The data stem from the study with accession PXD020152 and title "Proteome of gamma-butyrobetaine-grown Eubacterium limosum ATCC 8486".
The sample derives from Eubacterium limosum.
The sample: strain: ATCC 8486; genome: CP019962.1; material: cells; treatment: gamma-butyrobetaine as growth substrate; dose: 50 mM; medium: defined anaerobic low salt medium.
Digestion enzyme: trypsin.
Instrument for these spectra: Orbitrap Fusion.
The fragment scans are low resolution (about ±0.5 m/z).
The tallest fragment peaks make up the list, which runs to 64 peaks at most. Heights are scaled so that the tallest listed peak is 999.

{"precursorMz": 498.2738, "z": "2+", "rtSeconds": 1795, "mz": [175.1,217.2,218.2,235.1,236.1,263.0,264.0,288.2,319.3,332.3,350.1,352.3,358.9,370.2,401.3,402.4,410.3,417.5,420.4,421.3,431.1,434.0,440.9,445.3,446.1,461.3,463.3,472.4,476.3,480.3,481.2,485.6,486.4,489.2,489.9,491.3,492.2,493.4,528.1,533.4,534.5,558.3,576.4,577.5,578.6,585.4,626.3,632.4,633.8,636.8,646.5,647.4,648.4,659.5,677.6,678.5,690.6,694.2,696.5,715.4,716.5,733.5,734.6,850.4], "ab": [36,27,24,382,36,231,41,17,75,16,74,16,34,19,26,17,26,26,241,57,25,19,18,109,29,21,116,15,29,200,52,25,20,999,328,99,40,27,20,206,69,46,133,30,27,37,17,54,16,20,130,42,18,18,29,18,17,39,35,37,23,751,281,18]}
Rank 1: DFSLLTTAK
How sure: secure
Elemental formula: C45H74N10O15
Theoretical neutral mass: 994.5335 Da
Mass error: -0.5 ppm
Explained intensity: 71%
Observed mass: 994.533 Da
Stretches of unproven order: D1-F2, A8-K9
Fragment matches: y2 = 218.2, y3 = 319.3, y4 = 420.4, y5 = 533.4, y6 = 646.5, y7 = 733.5, b2 = 263.0, b3 = 350.1, b4 = 463.3, b5 = 576.4, y7-H2O = 715.4, b4-H2O = 445.3, b5-H2O = 558.3, a2 = 235.1, prec-H2O 2+ = 489.2, y4 iso1 = 421.3, b4-H2O iso1 = 446.1, y5 iso1 = 534.5, b5 iso1 = 577.5, y6 iso1 = 647.4, y7 iso1 = 734.6